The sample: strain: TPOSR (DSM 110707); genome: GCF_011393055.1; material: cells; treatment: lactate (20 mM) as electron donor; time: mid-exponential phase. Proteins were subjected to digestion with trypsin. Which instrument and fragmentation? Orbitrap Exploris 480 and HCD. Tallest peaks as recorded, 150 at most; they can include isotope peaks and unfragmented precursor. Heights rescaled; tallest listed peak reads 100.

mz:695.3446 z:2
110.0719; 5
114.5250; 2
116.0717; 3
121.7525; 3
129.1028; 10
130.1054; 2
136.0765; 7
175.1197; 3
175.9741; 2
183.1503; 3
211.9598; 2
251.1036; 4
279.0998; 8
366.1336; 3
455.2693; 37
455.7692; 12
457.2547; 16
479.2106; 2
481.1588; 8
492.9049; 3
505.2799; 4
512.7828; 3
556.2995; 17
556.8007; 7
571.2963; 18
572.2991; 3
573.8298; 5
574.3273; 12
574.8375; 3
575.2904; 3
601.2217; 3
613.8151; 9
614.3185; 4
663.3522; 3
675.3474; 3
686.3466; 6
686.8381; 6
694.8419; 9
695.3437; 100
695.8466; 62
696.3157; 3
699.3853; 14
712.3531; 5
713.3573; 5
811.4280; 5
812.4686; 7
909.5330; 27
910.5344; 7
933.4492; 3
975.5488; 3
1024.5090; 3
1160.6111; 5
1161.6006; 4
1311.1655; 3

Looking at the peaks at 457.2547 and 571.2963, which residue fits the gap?
The separation is 114.0416, consistent with asparagine (N) at residue mass 114.0429.

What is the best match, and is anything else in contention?
YDSDPLKNPNAR (prob. 0.99)

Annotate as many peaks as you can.
immonium Y 136.0765
y1 175.1197
a2 251.1036
b2 279.0998
b3 366.1336
y8^2+ 455.2693
y8^2+ 13C 455.7692
y4 457.2547
b4 481.1588
y9^2+ 512.7828
y10^2+ 556.2995
y10^2+ 13C 556.8007
y5 571.2963
y5 13C 572.2991
y11^2+ 613.8151
y11^2+ 13C 614.3185
precursor-H2O^2+ 686.3466
precursor-NH3^2+ 686.8381
precursor^2+ 695.3437
precursor^2+ 13C 695.8466
y6 699.3853
y7 812.4686
y8 909.5330
y8 13C 910.5344
b8 933.4492

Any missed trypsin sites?
The count is 1, after K7.

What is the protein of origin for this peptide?
Uridylate kinase (pyrH, A0A1M6B361, Desulfofundulus thermosubterraneus), residues 169 to 180.

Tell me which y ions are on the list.
y1, y4, y5, y6, y7, y8, y9, y10 and y11.

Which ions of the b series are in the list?
b2, b3, b4 and b8.